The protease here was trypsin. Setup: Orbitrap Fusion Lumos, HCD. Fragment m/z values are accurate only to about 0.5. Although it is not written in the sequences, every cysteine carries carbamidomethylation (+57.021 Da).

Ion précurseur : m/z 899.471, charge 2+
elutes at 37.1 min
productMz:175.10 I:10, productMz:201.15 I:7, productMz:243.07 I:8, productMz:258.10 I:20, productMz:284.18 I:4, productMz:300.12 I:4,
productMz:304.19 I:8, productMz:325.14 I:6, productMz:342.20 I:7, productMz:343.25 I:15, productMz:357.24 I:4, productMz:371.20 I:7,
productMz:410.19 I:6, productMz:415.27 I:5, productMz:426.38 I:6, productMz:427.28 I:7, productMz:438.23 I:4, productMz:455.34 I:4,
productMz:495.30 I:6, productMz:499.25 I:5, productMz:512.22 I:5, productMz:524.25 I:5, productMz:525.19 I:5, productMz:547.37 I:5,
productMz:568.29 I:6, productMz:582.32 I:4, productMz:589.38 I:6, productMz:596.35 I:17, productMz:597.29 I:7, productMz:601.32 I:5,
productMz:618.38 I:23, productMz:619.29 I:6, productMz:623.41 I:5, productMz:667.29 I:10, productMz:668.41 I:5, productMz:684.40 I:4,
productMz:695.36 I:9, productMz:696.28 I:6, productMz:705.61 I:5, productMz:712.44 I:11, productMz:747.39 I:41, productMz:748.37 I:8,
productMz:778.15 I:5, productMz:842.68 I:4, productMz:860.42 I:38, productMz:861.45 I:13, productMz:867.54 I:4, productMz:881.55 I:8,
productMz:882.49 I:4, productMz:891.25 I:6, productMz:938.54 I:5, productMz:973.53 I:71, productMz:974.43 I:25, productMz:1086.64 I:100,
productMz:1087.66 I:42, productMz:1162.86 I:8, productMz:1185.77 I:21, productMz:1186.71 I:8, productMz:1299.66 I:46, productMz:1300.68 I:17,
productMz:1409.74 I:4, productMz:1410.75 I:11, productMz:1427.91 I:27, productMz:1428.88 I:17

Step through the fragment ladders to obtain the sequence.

Precursor neutral mass is 1796.927 Da (m/z 899.471, charge state 2+).

y series, C-terminal end first, starting from the mass of water plus a proton (19.018):
y1 175.10: +156.08 = R
y2 304.19: +129.09 = E
y4 547.37: +243.18 = a gap consistent with D + K/Q, or E + N, or G + W, or R + S
y5 618.38: +71.01 = A
y6 747.39: +129.01 = E
y7 860.42: +113.03 = L/I
y8 973.53: +113.11 = L/I
y9 1086.64: +113.11 = L/I
y10 1185.77: +99.13 = V
y11 1299.66: +113.89 = N
y12 1427.91: +128.25 = K/Q
Step from the last y ion to MH+: 370.02 = a gap of unknown composition

b series from the N-terminal end, starting value H+ (1.007):
b2 201.15: +200.14 = a gap consistent with A + E, or L/I + S, or T + V
b3 258.10: +56.95 = G
b4 371.20: +113.10 = L/I
b5 499.25: +128.05 = K/Q
b7 712.44: +213.19 = a gap consistent with G + R, or N + V
b9 938.54: +226.10 = a gap consistent with E + P, or L/I + L/I

Reading, N- to C-terminus: [200.14]GL(K/Q)NVLLLEA[243.18]ER (unresolved stretches are given as masses). I and L are not distinguished.

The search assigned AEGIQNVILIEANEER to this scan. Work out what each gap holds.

200.14: AE, 200.080 by calculation
243.18: NE, 243.086 by calculation
The whole peptide comes to 1796.927 Da, against 1796.927 measured.

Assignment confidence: 0.99
Identified fragments:
| m/z | ion |
|---|---|
| 1086.64 | y9 |
| 973.53 | y8 |
| 1299.66 | y11 |
| 1087.66 | y9+i |
| 747.39 | y6 |
| 860.42 | y7 |
| 1427.91 | y12 |
| 974.43 | y8+i |
| 618.38 | y5 |
| 1185.77 | y10 |
| 258.10 | b3 |
| 1428.88 | y12+i |
| 596.35 | b6-NH3 |
| 1300.68 | y11+i |
| 343.25 | a4 |
| 861.45 | y7+i |
| 1410.75 | y12-NH3 |
| 712.44 | b7 |
| 175.10 | y1 |
| 695.36 | b7-NH3 |
| 1162.86 | b11-H2O |
| 748.37 | y6+i |
| 1186.71 | y10+i |
| 304.19 | y2 |
| 201.15 | b2 |
| 371.20 | b4 |
| 597.29 | b6-NH3+i |
| 619.29 | y5+i |
| 601.32 | y5-NH3 |
| 547.37 | y4 |
| 415.27 | y3-H2O |
| 499.25 | b5 |
| 938.54 | b9 |
| 684.40 | a7 |
| 1409.74 | y12-H2O |